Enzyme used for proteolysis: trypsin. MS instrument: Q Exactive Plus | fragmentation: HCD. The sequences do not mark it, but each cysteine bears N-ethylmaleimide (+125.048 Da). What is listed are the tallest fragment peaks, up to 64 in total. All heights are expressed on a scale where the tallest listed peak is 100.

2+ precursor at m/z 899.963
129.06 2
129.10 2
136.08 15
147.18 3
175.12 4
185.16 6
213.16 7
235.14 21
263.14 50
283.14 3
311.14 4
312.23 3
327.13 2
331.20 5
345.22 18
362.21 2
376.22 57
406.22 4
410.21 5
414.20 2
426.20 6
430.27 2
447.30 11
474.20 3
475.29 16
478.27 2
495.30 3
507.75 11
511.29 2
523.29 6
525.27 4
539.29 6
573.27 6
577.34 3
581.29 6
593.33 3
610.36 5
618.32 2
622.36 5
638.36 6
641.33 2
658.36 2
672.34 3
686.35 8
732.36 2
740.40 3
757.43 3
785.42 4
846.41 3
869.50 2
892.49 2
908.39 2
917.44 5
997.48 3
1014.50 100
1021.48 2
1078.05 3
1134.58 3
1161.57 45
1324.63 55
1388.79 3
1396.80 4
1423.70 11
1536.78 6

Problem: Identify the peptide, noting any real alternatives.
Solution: YVLVYFPANNSADGLR
Confidence in the match: firm, 99%
Could also be: none

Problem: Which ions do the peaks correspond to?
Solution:
mz,ion
136.08,immonium Y
175.12,y1
185.16,internal VL-CO
213.16,internal VL
235.14,a2
263.14,b2
283.14,internal YF-CO
311.14,internal YF
312.23,internal VLV
345.22,y3
376.22,b3
410.21,internal VYF
447.30,a4
475.29,b4
507.75,y10²⁺
523.29,internal LVYF
581.29,y11²⁺
610.36,a5
618.32,y6
638.36,b5
732.36,y7
757.43,a6
785.42,b6
846.41,y8
917.44,y9
997.48,y10-NH3
1014.50,y10
1161.57,y11
1324.63,y12
1423.70,y13
1536.78,y14

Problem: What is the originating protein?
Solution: NudC domain-containing protein 1 (HSP20, Q9VYT5), residues 518 to 533 (shared; other genes: 1).